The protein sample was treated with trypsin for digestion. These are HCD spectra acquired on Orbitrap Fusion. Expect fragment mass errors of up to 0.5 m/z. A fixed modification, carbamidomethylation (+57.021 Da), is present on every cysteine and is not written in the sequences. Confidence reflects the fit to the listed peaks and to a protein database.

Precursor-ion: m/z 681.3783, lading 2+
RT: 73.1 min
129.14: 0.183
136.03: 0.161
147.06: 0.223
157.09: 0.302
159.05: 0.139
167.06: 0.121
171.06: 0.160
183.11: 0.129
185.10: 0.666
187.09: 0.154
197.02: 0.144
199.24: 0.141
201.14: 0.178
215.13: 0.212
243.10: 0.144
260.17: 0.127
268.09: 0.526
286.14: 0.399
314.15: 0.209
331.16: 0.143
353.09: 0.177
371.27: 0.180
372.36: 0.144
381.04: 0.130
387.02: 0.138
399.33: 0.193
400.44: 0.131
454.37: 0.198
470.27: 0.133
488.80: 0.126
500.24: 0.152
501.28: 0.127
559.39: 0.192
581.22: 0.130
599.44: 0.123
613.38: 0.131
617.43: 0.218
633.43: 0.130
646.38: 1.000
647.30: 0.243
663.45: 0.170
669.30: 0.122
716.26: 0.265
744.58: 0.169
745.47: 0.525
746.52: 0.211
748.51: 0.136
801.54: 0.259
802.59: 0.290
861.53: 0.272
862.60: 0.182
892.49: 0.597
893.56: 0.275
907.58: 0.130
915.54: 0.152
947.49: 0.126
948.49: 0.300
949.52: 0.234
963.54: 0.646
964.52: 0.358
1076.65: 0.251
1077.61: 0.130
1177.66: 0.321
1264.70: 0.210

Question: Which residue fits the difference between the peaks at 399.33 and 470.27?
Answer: Here the gap is 70.94, a match for alanine (A) with its residue mass of 71.04.

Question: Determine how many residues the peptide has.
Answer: 13 residues long.

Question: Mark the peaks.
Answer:
ion	m/z
y1+ +K	147.06
y2+ +L	260.17
y3+ +A	331.16
y6+ +PMS	646.38
y7+ +V	745.47
y8+ +F	892.49
y9+ +A	963.54
y10+ +L	1076.65
y11+ +T	1177.66
y12+ +S	1264.70
b2+ +PS	185.10
b3+ +T	286.14
b4+ +L	399.33
b5+ +A	470.27
b6+ +F	617.43
b7+ +V	716.26
y1-H2O+	129.14
b2-H2O+	167.06
b3-H2O+	268.09
a2+	157.09
a4+	371.27
y6+ iso1	647.30
y7+ iso1	746.52
y8+ iso1	893.56
y9+ iso1	964.52
y10+ iso1	1077.61

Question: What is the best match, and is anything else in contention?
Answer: PSTLAFVPMSALK (99%)

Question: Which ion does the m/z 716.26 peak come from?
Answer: The ion observed at m/z 716.26 is b7+. It represents the first 7 residues (PSTLAFV), charge 1+.